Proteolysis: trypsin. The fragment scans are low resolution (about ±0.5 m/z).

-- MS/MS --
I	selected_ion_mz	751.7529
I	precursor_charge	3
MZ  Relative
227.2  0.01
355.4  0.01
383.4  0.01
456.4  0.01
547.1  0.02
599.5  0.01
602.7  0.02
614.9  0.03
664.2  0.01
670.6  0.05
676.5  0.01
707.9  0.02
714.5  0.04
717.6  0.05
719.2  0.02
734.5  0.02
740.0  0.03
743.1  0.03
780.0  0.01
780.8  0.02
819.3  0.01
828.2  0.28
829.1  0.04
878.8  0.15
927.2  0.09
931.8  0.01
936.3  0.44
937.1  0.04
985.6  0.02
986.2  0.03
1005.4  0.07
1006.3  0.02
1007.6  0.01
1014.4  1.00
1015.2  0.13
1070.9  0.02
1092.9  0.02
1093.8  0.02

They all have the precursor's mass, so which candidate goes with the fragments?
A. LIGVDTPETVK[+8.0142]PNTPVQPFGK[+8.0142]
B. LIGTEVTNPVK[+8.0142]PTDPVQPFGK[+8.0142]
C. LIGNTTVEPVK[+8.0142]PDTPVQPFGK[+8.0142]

Option A. Matched b and y ion counts: 16 for A, 11 for B and 10 for C.

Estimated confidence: confident
Annotated peaks: 1014.4 [y19++], 936.3 [y17++], 828.2 [y15++], 878.8 [y16++], 927.2 [y17-H2O++], 614.9 [y11++], 985.6 [y18++]